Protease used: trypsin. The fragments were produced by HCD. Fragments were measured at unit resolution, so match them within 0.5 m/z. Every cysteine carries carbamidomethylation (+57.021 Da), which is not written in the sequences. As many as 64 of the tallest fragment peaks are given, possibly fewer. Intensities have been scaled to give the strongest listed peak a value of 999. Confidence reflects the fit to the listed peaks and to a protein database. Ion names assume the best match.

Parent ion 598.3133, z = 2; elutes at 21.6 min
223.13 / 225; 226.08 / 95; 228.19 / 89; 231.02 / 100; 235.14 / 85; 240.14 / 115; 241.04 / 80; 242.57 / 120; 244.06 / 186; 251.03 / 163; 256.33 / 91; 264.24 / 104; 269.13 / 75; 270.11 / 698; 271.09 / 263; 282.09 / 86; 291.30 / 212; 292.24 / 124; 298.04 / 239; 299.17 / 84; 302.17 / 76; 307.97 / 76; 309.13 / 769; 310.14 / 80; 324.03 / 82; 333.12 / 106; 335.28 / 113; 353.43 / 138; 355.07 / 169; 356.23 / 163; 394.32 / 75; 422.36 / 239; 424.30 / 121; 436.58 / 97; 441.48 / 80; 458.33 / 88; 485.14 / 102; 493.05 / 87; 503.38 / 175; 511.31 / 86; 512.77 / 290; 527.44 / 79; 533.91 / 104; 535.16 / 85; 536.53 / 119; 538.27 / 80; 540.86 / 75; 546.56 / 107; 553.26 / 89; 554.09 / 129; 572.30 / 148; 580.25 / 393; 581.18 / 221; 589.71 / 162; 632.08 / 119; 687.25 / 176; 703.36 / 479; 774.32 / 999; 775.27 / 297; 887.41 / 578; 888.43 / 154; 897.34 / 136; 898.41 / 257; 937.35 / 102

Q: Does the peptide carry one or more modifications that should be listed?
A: No modification to report.

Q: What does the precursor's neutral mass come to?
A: 1194.612 Da, from (m/z − 1.00728) × 2.

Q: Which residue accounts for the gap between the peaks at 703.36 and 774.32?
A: The gap equals 70.96 and corresponds to alanine (A), which has a residue mass of 71.04.

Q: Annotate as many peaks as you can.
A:
ion	m/z
y7	774.32
b3	309.13
y8	887.41
y6	703.36
y7 iso1	775.27
b4	422.36
y4	503.38
y8 iso1	888.43
b5	493.05
a4	394.32

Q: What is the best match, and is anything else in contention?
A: NGHIAAELNTR
Match confidence: confident, 99%

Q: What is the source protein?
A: RNA polymerase sigma-54 factor (sigL, P24219), residues 240 to 250.

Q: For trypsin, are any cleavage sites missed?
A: There are none.

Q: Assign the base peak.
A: The ion observed at m/z 774.32 is y7. It represents the last 7 residues (AAELNTR), charge 1+.